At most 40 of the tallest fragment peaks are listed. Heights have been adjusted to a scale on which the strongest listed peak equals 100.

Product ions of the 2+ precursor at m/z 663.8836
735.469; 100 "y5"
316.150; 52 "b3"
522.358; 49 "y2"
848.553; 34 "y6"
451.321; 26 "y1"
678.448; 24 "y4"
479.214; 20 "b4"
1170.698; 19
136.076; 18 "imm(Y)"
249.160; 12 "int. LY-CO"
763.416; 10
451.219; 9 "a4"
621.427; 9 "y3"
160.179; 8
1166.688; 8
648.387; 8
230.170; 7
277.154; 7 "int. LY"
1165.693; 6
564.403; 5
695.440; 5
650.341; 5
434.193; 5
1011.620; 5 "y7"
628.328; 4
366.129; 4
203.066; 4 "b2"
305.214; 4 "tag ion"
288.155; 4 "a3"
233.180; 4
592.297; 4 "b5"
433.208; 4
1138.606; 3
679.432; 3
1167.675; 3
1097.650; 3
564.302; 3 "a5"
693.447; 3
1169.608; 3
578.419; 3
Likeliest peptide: SDLYIGGVAK[TMTpro] (99%)
Monoisotopic mass: 1325.7516 Da
Explained intensity: 76%
Bond coverage: 8 of 9
Organism: Mus musculus
Measured neutral mass: 1325.753 Da
Order not fixed by the main ion series: S1-D2

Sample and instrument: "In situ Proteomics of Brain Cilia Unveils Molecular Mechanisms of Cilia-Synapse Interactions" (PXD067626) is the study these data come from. The sample originates from Mus musculus. Sample details: extract: streptavidin-enriched biotinylated proteins; fraction: fraction 3. The protein sample was treated with trypsin for digestion. Frag. method: HCD.